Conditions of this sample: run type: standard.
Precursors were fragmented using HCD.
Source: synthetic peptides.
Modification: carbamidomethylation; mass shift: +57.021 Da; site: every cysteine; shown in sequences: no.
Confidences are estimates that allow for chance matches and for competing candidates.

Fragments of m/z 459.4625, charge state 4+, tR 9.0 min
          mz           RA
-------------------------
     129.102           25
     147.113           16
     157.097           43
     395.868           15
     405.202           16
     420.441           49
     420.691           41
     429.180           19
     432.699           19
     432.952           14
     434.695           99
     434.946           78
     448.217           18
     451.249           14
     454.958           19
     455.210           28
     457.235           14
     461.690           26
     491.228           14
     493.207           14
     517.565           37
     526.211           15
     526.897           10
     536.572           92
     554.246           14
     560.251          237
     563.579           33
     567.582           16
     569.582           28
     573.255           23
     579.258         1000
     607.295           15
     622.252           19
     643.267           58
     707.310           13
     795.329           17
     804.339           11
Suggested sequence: VGAGHKPHEYHECGEK (confidence 99%)
Modified residues: only the fixed ones
Calculated monoisotopic mass: 1833.8217 Da
Precursor mass error: -0.4 ppm
Intensity explained: 91%
Neutral mass: 1833.821 Da
Peak annotations:
a2 129.102
y1 147.113
b2 157.097
b11 3+ 405.202
y14 4+ 420.441
y14 4+ isotope 420.691
y10 3+ 429.180
y15 4+ 434.695
y15 4+ isotope 434.946
b12 3+ 448.217
prec-H2O 4+ 454.958
prec-NH3 4+ 455.210
b9 2+ 457.235
y7 2+ 461.690
y4 493.207
y12 3+ 517.565
y8 2+ 526.211
y13 3+ 536.572
y14 3+ 560.251
b15 3+ 563.579
y15 3+ 579.258
b11 2+ 607.295
y5 622.252
y10 2+ 643.267
y11 2+ 707.310